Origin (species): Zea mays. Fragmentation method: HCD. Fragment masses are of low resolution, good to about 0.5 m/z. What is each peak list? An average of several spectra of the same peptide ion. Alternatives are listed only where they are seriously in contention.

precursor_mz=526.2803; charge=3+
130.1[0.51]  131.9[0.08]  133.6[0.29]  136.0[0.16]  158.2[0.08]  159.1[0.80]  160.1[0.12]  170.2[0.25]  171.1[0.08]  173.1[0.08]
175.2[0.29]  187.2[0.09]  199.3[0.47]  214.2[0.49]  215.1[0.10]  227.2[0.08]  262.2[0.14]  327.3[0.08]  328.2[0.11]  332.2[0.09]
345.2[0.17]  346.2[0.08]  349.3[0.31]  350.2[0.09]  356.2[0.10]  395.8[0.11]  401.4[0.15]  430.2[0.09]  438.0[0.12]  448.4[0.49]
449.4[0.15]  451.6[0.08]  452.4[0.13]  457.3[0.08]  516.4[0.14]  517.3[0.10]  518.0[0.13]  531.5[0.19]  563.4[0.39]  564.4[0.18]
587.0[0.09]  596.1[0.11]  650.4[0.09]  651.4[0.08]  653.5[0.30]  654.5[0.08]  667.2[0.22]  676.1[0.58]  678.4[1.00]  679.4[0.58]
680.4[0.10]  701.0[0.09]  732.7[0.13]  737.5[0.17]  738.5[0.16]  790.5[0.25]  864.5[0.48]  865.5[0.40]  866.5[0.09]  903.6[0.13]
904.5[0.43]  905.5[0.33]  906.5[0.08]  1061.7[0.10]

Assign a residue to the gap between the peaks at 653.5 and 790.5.
Peak-to-peak difference 137.0; matches histidine (H), residue mass 137.1.

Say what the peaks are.
175.2 (y1) | 401.4 (y3) | 653.5 (y5) | 327.3 (y5^2) | 790.5 (y6) | 395.8 (y6^2) | 903.6 (y7) | 452.4 (y7^2) | 596.1 (y10^2) | 676.1 (y11^2) | 732.7 (y12^2) | 227.2 (b2) | 158.2 (y1-NH3) | 199.3 (a2) | 516.4 (y4 or b4) | 531.5 (y9^2 or b9^2) | 1061.7 (y9 or b9) | 654.5 (y5 13C)

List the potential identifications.
LIC(cam)EGTLHHDIIR
Conf.: 0.99

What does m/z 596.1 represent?
The peak at m/z 596.1 is y10^2: the last 10 residues (EGTLHHDIIR), charge 2+.